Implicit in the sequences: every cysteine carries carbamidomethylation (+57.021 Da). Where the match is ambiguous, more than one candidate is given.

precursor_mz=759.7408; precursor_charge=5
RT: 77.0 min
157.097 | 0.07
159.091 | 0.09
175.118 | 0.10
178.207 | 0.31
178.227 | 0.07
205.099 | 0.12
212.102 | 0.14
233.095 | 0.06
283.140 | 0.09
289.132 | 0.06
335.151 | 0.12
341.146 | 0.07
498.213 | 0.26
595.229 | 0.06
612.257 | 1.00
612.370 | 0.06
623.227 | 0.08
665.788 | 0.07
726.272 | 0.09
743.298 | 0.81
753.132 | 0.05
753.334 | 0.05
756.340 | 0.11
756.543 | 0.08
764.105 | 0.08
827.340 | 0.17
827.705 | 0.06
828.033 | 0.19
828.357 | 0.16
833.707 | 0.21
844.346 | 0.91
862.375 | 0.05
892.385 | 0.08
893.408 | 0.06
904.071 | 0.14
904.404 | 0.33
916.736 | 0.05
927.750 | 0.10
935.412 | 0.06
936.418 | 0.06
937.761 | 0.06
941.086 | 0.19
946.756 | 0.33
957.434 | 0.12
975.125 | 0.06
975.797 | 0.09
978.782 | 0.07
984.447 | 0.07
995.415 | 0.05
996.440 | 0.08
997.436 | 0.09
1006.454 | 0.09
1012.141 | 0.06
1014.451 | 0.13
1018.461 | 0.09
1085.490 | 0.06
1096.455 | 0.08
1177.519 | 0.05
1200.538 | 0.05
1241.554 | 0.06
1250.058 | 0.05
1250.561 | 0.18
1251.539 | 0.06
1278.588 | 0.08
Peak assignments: [(175.118, "y1 +R"), (335.151, "y2 +C"), (498.213, "y3 +Y"), (612.257, "y4 +N"), (743.298, "y5 +M"), (844.346, "y6 +T"), (957.434, "y7 +L"), (1014.451, "y8 +G"), (1085.490, "y9 +A"), (289.132, "b2 +KC"), (995.415, "b8"), (1096.455, "b9 +T"), (665.788, "b11^2 +PH"), (1006.454, "b16^2"), (1250.058, "b20^2"), (833.707, "b20^3"), (904.071, "b22^3 +PN"), (927.750, "b23^3 +A"), (946.756, "b24^3 +G"), (984.447, "b25^3 +L"), (595.229, "y4-NH3"), (726.272, "y5-NH3"), (996.440, "y8-H2O"), (1278.588, "y11-H2O"), (1241.554, "b20-NH3^2"), (756.340, "prec-NH3^5"), (205.099, "internal MT-CO"), (212.102, "internal PN"), (233.095, "internal MT"), (283.140, "internal PNA"), (341.146, "internal PEN"), (159.091, "immonium W"), (756.543, "prec-NH3^5 isotope"), (904.404, "b22^3 isotope"), (997.436, "y8-H2O isotope")]
Candidates, best first: {"KCQSWSSMTPHWHEKTPENFPNAGLTMNYCR": 0.99}
PTMs: only the fixed ones
Molecular formula: C164H240N48O49S4
Backbone bonds with an ion: 15 of 30
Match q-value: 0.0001
Protein match: Plasminogen (PLG, P12545)
Location: 397-427
Stretches of unproven order: K1-C2, Q3-M8, P10-H11, W12-T16, P17-F20, P21-N22

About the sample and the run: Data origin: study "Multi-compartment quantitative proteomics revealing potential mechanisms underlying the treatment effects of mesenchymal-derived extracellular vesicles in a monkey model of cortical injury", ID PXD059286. Source organism: Macaca mulatta. Conditions of this sample: material: depleted plasma; health: cortical injury of primary motor cortex; time: 14 days after injury (before second infusion). Protein digestion was performed with trypsin. Acquisition: HCD on Orbitrap Fusion Lumos.